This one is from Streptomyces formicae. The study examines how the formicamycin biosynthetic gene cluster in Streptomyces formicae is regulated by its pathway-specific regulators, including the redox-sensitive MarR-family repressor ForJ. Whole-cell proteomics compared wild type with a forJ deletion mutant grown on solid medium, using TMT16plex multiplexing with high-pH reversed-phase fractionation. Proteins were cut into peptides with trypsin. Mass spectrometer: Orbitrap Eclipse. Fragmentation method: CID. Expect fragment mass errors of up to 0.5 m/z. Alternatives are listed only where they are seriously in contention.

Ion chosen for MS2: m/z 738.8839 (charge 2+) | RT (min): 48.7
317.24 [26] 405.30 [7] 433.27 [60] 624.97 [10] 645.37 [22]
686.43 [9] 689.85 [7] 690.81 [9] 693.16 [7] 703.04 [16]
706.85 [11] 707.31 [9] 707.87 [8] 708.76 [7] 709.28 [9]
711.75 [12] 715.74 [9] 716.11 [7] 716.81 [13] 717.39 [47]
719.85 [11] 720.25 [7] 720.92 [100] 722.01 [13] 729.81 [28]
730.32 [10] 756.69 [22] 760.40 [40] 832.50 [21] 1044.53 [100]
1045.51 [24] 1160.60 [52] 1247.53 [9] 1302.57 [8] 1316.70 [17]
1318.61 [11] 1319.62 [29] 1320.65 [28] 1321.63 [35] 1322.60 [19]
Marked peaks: y3 +AAR = 317.24, y7 = 717.39, y8 +D = 832.50, y10 +PD = 1044.53, b1 +[+304.2071]-Q = 433.27, b3 +PD = 645.37, b4 +D = 760.40, b8 = 1160.60, b10 +AA = 1302.57, a1 = 405.30, precursor-H2O++ = 729.81
Best hit: [+304.2071]-QPDDLTADAAR (0.99)
Theoretical neutral mass: 1475.7541 Da | Error: -0.6 ppm | Share of listed intensity explained: 46% | Bond coverage: 5 of 10 | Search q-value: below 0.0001 | Precursor neutral mass: 1475.753 Da | Residues whose order the peaks leave open: P2-D3, L5-D8